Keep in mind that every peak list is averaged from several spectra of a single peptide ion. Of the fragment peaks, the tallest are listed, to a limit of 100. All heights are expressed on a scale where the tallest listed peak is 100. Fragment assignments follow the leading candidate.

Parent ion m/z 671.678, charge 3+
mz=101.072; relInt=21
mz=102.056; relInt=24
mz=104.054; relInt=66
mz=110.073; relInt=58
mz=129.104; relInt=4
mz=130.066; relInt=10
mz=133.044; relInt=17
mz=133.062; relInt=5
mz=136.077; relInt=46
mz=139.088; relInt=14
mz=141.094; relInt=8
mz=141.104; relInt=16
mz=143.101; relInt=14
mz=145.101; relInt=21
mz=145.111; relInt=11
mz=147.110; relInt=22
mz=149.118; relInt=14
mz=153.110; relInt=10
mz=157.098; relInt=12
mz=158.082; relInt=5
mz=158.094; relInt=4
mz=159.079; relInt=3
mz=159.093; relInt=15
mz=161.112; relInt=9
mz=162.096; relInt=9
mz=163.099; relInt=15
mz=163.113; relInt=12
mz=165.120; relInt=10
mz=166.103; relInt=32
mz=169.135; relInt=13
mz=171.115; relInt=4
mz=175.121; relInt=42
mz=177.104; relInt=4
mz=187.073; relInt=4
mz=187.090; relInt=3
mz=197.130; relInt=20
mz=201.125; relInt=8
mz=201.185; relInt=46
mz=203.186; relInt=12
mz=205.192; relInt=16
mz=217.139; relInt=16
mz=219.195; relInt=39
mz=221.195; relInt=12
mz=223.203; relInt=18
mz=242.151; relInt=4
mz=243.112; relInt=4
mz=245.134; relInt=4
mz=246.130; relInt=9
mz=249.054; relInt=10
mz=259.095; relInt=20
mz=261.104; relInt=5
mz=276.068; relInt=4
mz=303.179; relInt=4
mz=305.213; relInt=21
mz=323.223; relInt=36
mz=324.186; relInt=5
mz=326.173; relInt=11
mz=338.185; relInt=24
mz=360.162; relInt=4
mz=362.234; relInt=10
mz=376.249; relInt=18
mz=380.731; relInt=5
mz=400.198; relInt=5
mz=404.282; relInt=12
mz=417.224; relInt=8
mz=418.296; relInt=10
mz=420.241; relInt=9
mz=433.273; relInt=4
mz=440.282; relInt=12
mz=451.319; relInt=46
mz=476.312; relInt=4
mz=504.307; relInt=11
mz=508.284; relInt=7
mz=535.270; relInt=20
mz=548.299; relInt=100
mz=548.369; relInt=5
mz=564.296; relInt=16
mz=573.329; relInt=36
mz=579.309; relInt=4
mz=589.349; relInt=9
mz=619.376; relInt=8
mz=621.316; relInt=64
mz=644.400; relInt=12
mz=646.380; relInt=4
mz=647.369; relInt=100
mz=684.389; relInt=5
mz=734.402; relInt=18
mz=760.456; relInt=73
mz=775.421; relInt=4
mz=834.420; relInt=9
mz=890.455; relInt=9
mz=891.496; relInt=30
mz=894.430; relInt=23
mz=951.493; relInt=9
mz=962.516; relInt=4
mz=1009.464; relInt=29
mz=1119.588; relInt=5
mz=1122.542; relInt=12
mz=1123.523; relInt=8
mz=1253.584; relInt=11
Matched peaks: 101.072 [imm(Q)], 104.054 [imm(M)], 133.044 [imm(C(cam))], 158.094 [y1-17], 175.121 [y1], 303.179 [y2], 305.213 [whole tag], 360.162 [MLD internal], 362.234 [b1], 400.198 [y3-17], 417.224 [y3], 433.273 [b2], 548.299 [b3], 564.296 [y4], 619.376 [a4], 621.316 [y5], 647.369 [b4], 734.402 [y6], 760.456 [b5], 891.496 [b6], 894.430 [y7], 1009.464 [y8], 1119.588 [b8], 1122.542 [y9], 1253.584 [y10]
Best hit: (itraq8)-GADVIMLDC(cam)LGFNQR, 0.99
Modifications: an iTRAQ 8-plex tag on the N-terminus and carbamidomethylation on C9
Elemental formula: C79[13C]7H141N24[15N]O26S2
Calculated monoisotopic mass: 2012.0126 Da
Stretches of unproven order: none

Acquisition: The specimen is from Escherichia coli. How were the ions fragmented? By HCD.